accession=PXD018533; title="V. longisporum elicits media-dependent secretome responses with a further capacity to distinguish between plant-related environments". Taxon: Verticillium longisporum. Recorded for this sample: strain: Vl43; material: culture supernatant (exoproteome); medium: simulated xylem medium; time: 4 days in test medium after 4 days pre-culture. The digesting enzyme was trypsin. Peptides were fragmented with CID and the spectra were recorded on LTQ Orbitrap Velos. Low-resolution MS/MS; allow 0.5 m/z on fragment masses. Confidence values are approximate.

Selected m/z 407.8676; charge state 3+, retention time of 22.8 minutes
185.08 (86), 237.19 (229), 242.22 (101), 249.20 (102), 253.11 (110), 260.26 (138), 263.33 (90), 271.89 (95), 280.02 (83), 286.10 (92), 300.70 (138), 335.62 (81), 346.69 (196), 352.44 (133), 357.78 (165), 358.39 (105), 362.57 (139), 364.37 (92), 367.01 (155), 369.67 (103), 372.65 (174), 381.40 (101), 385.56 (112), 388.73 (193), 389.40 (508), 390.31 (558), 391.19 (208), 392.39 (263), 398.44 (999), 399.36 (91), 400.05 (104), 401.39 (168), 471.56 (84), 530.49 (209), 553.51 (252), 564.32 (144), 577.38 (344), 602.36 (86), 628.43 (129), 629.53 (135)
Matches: {"M(+15.99)DTTVQGALNR": 0.90}
Formula: C48H84N16O19S
Precursor mass error: -0.8 ppm
Share of listed intensity explained: 5%
Backbone bonds with an ion: 2 of 10
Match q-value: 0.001
Residues the ladder does not order: M1-V5, G7-R11
Fragment ions: 564.32 is b5 | 346.69 is b6^2+